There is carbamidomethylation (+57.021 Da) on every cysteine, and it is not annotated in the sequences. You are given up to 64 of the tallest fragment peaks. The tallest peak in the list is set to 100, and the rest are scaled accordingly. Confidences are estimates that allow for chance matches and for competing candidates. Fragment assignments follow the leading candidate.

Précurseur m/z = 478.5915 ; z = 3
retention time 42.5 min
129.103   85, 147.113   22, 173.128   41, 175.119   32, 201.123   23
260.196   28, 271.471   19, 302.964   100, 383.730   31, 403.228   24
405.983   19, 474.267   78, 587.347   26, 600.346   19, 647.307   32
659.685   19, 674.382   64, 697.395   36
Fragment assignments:
- 175.119: y1
- 403.228: y3
- 474.267: y4
- 587.347: y5
- 674.382: y6
- 647.307: b6
Best match: KQSSSEISLAVER
Chance of being right: 99%
Could also be: nothing close
Mods: none; Elemental formula: C59H104N18O23; Calculated monoisotopic mass: 1432.7522 Da; Precursor mass error: +0.3 ppm; Source protein: Protein PRRC2A (PRRC2A, P48634); Residues: 454-466; Species: Homo sapiens; Neutral mass: 1432.753 Da; Order taken from the database: K1-E6, V11-E12

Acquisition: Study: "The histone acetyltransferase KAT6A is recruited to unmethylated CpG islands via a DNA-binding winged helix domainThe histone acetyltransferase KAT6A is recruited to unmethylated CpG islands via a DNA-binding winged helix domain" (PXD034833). Organism of origin: Homo sapiens. Experimental condition: strain: HEK293; material: cells; extract: FLAG immunoprecipitation. Protease for the digest: trypsin. The mass spectrometer used was Q Exactive HF, with HCD as the fragmentation method.